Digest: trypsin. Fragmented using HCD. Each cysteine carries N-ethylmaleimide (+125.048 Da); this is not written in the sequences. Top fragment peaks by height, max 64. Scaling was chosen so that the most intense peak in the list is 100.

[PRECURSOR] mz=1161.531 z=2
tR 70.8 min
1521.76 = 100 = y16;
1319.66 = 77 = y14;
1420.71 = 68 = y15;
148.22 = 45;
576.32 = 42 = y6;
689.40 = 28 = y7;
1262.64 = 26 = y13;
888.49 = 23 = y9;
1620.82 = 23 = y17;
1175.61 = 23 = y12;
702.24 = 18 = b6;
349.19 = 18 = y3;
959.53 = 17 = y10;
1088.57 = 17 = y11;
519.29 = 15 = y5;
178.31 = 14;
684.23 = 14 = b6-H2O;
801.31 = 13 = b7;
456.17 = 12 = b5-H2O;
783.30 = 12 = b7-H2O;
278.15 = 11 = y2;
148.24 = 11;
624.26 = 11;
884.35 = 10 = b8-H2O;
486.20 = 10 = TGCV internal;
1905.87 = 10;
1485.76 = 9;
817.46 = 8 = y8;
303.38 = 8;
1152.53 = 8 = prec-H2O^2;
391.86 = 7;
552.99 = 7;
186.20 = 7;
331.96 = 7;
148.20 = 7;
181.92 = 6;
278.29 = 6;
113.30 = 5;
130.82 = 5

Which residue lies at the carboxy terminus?
K = lysine.

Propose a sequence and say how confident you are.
{"EDATGCVTTGSSEAAQLGGLAMK": "99%"}

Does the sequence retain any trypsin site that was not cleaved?
No missed sites.

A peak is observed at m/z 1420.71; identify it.
m/z 1420.71 is y15: the last 15 residues (TGSSEAAQLGGLAMK), charge 1+.

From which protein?
Glutamate decarboxylase (AAT19DRAFT_9435, A0A2T0A260, Rhodotorula toruloides), residues 146 to 168; number of other genes with the same peptide: 2.

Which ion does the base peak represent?
The signal at m/z 1521.76 is annotated y16: the last 16 residues (TTGSSEAAQLGGLAMK), charge 1+.